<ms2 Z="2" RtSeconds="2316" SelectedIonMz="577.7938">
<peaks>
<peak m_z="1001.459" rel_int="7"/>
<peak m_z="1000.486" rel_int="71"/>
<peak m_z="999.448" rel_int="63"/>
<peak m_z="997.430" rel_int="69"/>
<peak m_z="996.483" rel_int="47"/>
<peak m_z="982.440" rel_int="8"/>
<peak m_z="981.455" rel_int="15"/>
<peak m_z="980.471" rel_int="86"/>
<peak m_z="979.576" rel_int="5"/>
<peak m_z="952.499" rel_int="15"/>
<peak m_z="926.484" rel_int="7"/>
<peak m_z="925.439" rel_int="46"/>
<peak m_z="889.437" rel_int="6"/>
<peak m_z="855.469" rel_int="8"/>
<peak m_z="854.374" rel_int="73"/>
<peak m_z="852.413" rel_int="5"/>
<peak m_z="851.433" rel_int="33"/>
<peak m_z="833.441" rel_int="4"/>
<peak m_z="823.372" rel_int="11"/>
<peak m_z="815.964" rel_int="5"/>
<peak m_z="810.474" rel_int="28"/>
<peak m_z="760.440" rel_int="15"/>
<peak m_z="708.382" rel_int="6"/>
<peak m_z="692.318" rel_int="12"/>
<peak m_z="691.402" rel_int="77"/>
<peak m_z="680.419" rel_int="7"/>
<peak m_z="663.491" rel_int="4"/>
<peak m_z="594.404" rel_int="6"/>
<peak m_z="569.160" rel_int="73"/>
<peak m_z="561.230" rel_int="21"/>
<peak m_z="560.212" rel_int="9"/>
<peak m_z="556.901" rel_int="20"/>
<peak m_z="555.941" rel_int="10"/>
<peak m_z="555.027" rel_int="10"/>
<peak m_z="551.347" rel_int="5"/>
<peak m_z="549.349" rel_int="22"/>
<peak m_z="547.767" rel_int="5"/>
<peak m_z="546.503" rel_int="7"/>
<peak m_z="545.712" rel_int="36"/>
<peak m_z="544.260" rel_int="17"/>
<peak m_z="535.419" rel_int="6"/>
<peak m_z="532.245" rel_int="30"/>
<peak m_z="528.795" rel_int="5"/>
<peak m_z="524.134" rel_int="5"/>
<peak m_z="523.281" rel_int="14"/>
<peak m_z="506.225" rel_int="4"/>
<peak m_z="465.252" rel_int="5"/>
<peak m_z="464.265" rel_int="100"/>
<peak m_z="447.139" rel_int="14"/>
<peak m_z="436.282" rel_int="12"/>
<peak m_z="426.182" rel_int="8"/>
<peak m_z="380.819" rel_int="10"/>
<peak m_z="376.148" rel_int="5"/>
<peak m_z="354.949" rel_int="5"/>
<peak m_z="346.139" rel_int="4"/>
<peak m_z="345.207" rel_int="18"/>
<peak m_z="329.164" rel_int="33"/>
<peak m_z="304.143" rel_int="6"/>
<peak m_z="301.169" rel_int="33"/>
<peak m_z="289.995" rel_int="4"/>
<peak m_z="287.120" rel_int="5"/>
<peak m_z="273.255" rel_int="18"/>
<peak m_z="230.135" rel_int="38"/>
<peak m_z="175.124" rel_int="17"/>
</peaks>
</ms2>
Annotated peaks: 175.124 [y1] | 854.374 [y6] | 464.265 [b2] | 691.402 [b4] | 851.433 [b5] | 980.471 [b6] | 560.212 [y4-H2O] | 561.230 [y4-NH3] | 833.441 [b5-H2O] | 436.282 [a2] | 549.349 [a3]
Interpretation: (+229.16)-AYLNC(+57.02)ER
Estimated confidence: secure, 98%
Next best: none
Molecular formula: C46[13C]4H80N13[15N]O15S
Calculated mass: 1153.5753 Da
Precursor mass error: -1.9 ppm
Intensity explained: 33%
Protein's organism: Mus musculus
Precursor neutral mass: 1153.573 Da
Residues the ladder does not order: L3-N4

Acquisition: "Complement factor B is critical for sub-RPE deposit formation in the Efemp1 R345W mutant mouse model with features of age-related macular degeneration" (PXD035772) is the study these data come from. Material from Mus musculus was analysed. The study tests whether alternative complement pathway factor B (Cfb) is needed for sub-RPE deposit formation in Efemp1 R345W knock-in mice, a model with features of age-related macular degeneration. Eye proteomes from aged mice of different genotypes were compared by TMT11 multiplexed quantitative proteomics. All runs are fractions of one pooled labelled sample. The digest was prepared with trypsin. Mass spectrometer: Orbitrap Fusion Lumos. Fragmentation method: CID.